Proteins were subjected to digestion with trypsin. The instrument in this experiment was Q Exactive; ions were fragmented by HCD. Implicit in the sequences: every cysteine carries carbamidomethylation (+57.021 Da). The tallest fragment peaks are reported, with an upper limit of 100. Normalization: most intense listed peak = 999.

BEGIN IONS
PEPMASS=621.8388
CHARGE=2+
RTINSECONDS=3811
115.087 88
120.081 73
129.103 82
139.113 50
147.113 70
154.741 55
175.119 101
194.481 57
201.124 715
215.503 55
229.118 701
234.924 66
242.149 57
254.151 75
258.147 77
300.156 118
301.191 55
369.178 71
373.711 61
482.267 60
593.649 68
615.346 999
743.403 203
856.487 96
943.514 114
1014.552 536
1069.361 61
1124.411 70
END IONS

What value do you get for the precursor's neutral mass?
Take the m/z, subtract 1.00728, multiply what remains by 2, and you get 1241.663 Da.

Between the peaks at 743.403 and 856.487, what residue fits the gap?
Peak-to-peak difference 113.084; matches leucine or isoleucine (L/I), residue mass 113.084.

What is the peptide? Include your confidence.
VEASLQPETLR (prob. 0.99)

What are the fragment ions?
y(1)	175.12
a(2)	201.12
b(2)	229.12
int. LQ	242.15
b(3)	300.16
b(4)-18	369.18
y(5)	615.35
y(6)	743.40
y(7)	856.49
y(8)	943.51
y(9)	1014.55

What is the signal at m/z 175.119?
m/z 175.119 = y(1); the last residue (R), charge 1+.

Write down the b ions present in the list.
b2 and b3.